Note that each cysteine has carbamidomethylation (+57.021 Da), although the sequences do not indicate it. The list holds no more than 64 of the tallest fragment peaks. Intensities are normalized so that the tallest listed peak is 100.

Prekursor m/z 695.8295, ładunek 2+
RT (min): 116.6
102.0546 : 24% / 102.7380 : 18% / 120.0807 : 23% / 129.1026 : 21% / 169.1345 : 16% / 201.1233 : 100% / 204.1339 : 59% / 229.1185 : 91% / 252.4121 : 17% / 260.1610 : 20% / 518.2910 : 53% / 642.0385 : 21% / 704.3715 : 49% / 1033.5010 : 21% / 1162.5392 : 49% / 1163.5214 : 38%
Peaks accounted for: Imm-E = 102.0546, y(1)-H2O = 129.1026, a(2) = 201.1233, y(2) = 204.1339, b(2) = 229.1185, y(5) = 518.2910, y(6) = 704.3715, y(9) = 1033.5010, y(10) = 1162.5392
First choice: VEEDDVWSQVGK (good)
PTMs: none
Elemental formula: C60H91N15O23
Monoisotopic mass: 1389.6412 Da
Measured neutral mass: 1389.644 Da
Residues whose order the peaks leave open: V1-E2, D4-V6, S8-V10, G11-K12

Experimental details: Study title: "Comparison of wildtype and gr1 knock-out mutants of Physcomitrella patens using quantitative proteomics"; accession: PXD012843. Taxon: Physcomitrium patens. The digesting enzyme was trypsin. Setup: Q Exactive, HCD.